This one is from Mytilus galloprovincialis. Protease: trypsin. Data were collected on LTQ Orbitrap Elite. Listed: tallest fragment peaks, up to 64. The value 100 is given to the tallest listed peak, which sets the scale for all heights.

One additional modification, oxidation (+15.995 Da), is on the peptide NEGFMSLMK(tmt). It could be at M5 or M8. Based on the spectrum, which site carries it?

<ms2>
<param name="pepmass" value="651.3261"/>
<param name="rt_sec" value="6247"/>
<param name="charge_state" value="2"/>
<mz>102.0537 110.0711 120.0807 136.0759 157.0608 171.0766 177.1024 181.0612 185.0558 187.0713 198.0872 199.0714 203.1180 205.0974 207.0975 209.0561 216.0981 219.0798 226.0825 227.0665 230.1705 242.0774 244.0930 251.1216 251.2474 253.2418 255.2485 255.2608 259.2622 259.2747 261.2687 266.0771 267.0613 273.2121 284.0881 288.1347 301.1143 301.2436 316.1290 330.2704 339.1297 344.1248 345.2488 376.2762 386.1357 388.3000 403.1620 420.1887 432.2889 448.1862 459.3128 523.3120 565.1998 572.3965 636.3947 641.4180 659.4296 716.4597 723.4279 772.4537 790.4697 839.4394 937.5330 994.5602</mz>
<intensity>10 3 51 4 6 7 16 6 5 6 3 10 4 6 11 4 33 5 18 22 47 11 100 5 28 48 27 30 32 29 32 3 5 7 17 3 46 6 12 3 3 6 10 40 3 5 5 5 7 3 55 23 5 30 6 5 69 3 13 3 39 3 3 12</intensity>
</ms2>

What is seen for y2 at 523.3120, y3 at 636.3947 and y4 at 723.4279 fits M8 and does not fit M5. NEGFMSLM(ox)K(tmt), modified at M8.

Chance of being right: 0.99
Peak identities:
  102.0537 imm. E
  120.0807 imm. F
  216.0981 a2
  226.0825 b2-H2O
  227.0665 b2-NH3
  230.1705 cleaved tag
  244.0930 b2
  284.0881 b3-NH3
  301.1143 b3
  376.2762 y1
  420.1887 a4
  448.1862 b4
  459.3128 y2-CH4SO
  523.3120 y2
  572.3965 y3-CH4SO
  636.3947 y3
  659.4296 y4-CH4SO
  723.4279 y4
  790.4697 y5-CH4SO
  937.5330 y6-CH4SO
  994.5602 y7-CH4SO